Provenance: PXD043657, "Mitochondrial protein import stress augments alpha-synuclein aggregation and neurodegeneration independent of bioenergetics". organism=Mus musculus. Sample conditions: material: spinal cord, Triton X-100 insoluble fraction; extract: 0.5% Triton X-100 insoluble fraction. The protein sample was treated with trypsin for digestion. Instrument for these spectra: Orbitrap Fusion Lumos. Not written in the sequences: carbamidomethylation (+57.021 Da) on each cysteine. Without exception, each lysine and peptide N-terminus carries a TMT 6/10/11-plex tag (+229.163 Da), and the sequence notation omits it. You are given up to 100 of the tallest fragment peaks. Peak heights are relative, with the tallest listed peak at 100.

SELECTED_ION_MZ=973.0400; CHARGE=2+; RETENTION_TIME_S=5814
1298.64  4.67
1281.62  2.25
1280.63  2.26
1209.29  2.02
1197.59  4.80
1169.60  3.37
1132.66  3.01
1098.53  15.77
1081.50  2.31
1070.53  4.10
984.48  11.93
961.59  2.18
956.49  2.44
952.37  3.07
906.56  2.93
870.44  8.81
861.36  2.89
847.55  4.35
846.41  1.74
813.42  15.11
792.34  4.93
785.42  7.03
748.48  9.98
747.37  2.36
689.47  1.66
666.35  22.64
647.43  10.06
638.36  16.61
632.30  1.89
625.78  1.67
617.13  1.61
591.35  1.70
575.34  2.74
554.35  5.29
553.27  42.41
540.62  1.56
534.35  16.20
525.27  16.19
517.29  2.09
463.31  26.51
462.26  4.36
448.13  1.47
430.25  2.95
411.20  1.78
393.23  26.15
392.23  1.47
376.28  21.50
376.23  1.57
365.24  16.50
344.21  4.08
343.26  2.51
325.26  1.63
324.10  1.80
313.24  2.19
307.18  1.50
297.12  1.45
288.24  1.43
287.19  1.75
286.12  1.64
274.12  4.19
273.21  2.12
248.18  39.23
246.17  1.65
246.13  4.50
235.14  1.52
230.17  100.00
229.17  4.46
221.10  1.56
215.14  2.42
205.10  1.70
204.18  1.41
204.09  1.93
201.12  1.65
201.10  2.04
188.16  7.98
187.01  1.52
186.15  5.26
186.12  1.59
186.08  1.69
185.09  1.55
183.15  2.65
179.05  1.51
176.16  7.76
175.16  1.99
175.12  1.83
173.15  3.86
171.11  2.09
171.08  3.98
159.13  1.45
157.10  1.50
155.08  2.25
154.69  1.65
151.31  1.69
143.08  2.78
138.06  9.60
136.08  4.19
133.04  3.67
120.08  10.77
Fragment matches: 376.28 -> y1; 463.31 -> y2; 534.35 -> y3; 647.43 -> y4; 748.48 -> y5; 847.55 -> y6; 961.59 -> y7; 1132.66 -> y9; 393.23 -> b1; 553.27 -> b2; 666.35 -> b3; 813.42 -> b4; 870.44 -> b5; 984.48 -> b6; 1098.53 -> b7; 1197.59 -> b8; 1298.64 -> b9; 1081.50 -> b7-NH3; 1280.63 -> b9-H2O; 1281.62 -> b9-NH3; 365.24 -> a1; 525.27 -> a2; 638.36 -> a3; 785.42 -> a4; 956.49 -> a6; 1070.53 -> a7; 1169.60 -> a8; 201.12 -> internal VT; 205.10 -> internal FG; 215.14 -> internal TL; 246.13 -> internal CL-CO; 274.12 -> internal CL; 286.12 -> internal GNN; 120.08 -> F immonium; 133.04 -> C(cam) immonium; 136.08 -> Y immonium; 230.17 -> tag ion
Potential peptides:
* YCLFGNNVTLASK, probability 0.99
Mods: only the fixed ones
Theoretical neutral mass: 1944.0545 Da
Precursor mass error: +5.6 ppm
Share of listed intensity explained: 70%
Bonds covered: 12 of 12
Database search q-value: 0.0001
From protein: Guanylate cyclase soluble subunit alpha-2 (Gucy1a2, F8VQK3)
Location: 632-644
Neutral mass: 1944.065 Da
Order taken from the database: none